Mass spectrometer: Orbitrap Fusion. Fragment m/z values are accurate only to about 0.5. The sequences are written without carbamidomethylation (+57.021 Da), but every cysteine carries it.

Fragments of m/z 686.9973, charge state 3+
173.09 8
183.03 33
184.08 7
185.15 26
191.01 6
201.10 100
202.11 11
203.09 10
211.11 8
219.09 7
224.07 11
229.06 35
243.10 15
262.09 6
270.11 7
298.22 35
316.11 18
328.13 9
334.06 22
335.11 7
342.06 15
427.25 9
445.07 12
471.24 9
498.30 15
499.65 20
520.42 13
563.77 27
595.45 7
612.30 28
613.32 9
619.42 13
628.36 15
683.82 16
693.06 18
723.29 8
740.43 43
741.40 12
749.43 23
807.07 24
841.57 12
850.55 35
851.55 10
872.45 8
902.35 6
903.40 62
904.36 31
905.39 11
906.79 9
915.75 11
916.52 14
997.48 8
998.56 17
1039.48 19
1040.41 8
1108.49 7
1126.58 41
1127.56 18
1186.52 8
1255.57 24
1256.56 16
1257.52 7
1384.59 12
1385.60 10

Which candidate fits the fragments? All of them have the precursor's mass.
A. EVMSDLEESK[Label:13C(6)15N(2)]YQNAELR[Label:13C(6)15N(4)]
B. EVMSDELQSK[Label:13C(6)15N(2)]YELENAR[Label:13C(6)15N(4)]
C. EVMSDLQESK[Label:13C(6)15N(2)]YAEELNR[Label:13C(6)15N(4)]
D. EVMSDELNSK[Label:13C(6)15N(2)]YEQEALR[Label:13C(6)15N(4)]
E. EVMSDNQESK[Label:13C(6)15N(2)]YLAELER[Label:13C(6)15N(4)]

(A)

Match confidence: confident, 99%
Peak annotations:
m/z 201.10: a2
m/z 903.40: y7
m/z 740.43: y6
m/z 1126.58: y9
m/z 229.06: b2
m/z 298.22: y2
m/z 850.55: y14^2
m/z 904.36: y7 13C
m/z 612.30: y5
m/z 563.77: y9^2
m/z 185.15: y1
m/z 807.07: y13^2
m/z 1255.57: y10
m/z 749.43: y12^2
m/z 1039.48: y8
m/z 1127.56: y9 13C
m/z 693.06: y11^2
m/z 1256.56: y10 13C
m/z 683.82: y11-H2O^2
m/z 628.36: y10^2
m/z 342.06: b3-H2O
m/z 498.30: y4
m/z 520.42: y8^2
m/z 619.42: y10-H2O^2
m/z 1384.59: y11
m/z 741.40: y6 13C
m/z 841.57: y14-H2O^2
m/z 915.75: y15^2
m/z 224.07: b4^2
m/z 1385.60: y11 13C
m/z 427.25: y3
m/z 613.32: y5 13C
m/z 211.11: b2-H2O
m/z 723.29: y6-NH3
m/z 872.45: b15-H2O^2
m/z 1040.41: y8 13C
m/z 1108.49: y9-H2O